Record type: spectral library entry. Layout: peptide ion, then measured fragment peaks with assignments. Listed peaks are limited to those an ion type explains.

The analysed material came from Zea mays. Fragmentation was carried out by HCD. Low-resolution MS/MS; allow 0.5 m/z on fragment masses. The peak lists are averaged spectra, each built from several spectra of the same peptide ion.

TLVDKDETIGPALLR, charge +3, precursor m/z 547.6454
- 175.12(220) (y1)
- 187.15(788) (a2)
- 215.16(261) (b2)
- 285.25(254) (y5^2)
- 288.26(91) (y2)
- 472.34(358) (y4)
- 473.30(77) (y4 M+1)
- 569.43(574) (y5)
- 570.43(124) (y5 M+1)
- 609.43(83) (y6-NH3)
- 626.41(1000) (y6)
- 627.42(196) (y6 M+1)
- 664.43(97) (y12^2)
- 705.02(86) (y13-H2O^2)
- 714.10(180) (y13^2)
- 739.53(195) (y7)
- 740.56(71) (y7 M+1)
- 801.51(258) (b7)
- 802.51(91) (b7 M+1)
- 840.65(143) (y8)
- 884.45(161) (b8-H2O)
- 902.57(176) (b8)
- 969.69(90) (y9)
- 1084.62(166) (y10)
Posterior probability: 99%

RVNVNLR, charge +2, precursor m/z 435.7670
- 158.08(302) (y1-NH3)
- 175.09(1000) (y1)
- 288.13(97) (y2)
- 452.20(177) (b4-NH3)
- 469.18(334) (b4)
- 566.25(258) (b5-NH3)
- 615.31(482) (y5)
- 616.29(122) (y5 M+1)
- 714.36(533) (y6)
Posterior probability: 99%